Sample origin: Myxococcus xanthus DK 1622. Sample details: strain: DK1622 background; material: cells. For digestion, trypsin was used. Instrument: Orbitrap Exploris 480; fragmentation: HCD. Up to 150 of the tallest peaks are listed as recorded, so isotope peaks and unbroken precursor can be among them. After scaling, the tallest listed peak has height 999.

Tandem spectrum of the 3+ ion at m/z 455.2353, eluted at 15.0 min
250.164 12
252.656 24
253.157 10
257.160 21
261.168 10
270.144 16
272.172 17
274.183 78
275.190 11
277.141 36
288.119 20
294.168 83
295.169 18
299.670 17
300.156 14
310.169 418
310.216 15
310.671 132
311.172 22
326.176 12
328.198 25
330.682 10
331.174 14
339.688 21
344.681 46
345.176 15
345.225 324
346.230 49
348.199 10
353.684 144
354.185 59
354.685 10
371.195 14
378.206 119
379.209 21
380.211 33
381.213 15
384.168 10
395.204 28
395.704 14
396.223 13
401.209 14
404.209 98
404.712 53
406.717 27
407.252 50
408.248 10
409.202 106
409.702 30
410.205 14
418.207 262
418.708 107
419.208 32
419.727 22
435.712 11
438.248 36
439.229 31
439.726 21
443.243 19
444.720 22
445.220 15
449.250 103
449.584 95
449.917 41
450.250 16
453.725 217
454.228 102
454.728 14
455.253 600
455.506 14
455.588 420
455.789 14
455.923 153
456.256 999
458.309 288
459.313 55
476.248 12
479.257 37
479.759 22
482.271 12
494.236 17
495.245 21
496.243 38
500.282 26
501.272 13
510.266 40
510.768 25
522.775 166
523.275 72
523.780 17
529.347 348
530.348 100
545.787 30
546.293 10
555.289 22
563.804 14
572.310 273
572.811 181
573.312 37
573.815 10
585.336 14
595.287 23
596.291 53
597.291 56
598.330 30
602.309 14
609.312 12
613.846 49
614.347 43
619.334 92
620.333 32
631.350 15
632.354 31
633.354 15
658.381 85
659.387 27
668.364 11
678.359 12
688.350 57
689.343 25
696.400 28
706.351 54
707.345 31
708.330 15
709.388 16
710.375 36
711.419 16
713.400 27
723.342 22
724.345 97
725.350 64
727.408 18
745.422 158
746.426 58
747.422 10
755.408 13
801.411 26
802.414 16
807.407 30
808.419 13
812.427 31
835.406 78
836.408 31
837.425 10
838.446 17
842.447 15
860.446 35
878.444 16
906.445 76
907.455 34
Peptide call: GYVSRPDLTAER
ID confidence: very likely, 90%
Alternative assignments: none
Mods: none | Share of listed intensity explained: 9% | Bonds covered: 6 of 11 | Protein match: Non-ribosomal peptide synthetase/polyketide synthase (MXAN_3779, Q1D5W2) | Residues: 6167-6178 | Residues the ladder does not order: G1-Y2, D7-L8, T9-R12
Identified fragments: [(330.682, "b6^2"), (401.209, "y7^2"), (476.248, "y4"), (479.257, "y8^2"), (479.759, "y8^2+i"), (522.775, "y9^2"), (523.275, "y9^2+i"), (523.780, "y9^2+2i"), (572.310, "y10^2"), (572.811, "y10^2+i"), (573.312, "y10^2+2i"), (573.815, "y10^2+3i"), (801.411, "y7"), (802.414, "y7+i")]
Probably mixed in: HRLPDSEALAVR/3 at m/z 455.25, with b2 294.168, y3 345.225, b3 407.252, y4 458.309, y5 529.347, b5 619.334, y7 745.422, b7 835.406, y8 860.446, b8 906.445